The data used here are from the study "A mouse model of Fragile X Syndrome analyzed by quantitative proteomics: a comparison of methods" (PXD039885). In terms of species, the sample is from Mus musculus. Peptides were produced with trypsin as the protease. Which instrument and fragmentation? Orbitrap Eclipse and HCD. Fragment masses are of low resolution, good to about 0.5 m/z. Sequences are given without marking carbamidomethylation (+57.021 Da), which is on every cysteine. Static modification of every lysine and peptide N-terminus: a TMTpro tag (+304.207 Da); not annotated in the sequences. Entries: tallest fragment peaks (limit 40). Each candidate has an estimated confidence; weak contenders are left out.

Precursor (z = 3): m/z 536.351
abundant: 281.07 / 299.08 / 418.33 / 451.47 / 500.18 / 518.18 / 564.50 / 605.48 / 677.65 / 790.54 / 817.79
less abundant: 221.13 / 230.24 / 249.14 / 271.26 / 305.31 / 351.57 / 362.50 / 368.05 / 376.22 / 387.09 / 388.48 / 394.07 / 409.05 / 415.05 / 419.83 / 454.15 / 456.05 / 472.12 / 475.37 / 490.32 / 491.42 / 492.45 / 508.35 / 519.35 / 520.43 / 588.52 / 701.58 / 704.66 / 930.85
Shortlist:
* LGLNDILIK (very strong)
Molecular formula: C62[13C]14H133N13[15N]4O19 | Bond coverage: 7 of 8 | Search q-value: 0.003 | Order not fixed by the main ion series: N4-D5
Peak annotations:
b5+ 817.79
y1+ 451.47
y2+ 564.50
y3+ 677.65
y4+ 790.54
b1+ 418.33
b3+ 588.52
b2+ 475.37
b6+ 930.85